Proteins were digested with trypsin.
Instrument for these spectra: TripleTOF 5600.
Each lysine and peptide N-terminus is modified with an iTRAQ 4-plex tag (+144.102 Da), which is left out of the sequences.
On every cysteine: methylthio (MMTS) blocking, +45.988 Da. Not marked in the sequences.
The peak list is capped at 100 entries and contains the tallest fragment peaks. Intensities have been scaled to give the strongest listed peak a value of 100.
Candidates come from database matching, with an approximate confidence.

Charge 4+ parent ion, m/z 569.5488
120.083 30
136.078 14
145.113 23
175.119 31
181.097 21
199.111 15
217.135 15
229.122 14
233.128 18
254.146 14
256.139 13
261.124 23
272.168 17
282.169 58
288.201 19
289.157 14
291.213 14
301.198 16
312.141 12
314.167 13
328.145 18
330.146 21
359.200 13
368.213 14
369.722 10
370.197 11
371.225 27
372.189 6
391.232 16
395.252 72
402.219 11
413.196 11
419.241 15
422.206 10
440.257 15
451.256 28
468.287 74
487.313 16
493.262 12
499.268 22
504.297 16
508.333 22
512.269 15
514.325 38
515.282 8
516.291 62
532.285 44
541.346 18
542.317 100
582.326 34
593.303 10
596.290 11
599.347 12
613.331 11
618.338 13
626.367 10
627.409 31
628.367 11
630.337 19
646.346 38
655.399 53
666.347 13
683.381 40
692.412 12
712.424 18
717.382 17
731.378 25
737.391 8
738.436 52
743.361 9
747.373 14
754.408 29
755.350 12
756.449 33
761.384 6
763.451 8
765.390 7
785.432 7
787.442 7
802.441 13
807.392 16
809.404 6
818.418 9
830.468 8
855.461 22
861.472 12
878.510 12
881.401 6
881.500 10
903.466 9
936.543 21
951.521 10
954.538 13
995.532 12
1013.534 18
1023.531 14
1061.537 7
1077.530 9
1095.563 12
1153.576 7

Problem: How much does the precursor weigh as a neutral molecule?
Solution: Take the m/z, subtract 1.00728, multiply what remains by 4, and you get 2274.166 Da.

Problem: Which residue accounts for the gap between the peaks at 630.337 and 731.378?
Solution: The two peaks differ by 101.041; this matches threonine (T), residue mass 101.048.

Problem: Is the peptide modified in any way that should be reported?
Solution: Yes. To be listed: oxidation on M8.

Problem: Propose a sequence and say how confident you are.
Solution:
1. HLFITPTM[+15.9949]LGTTATNPMLR, secure

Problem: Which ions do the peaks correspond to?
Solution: 120.083 imm. F | 175.119 y1 | 282.169 b1 | 288.201 y2 | 369.722 b5-H2O^2 | 395.252 b2 | 402.219 y3-NH3 | 419.241 y3 | 499.268 y4-NH3 | 514.325 a3 | 516.291 y4 | 542.317 b3 | 627.409 a4 | 630.337 y5 | 655.399 b4 | 731.378 y6 | 737.391 b12^2 | 738.436 b5-H2O | 756.449 b5 | 903.466 y8 | 936.543 b7-H2O | 954.538 b7 | 1061.537 y10

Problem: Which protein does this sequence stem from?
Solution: cytochrome-c oxidase (coxB, O33825), residues 201 to 219 (not unique: other genes encoding it, 1).

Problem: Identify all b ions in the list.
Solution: b1, b2, b3, b4, b5, b7 and b12.

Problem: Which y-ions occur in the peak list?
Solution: y1, y2, y3, y4, y5, y6, y8 and y10.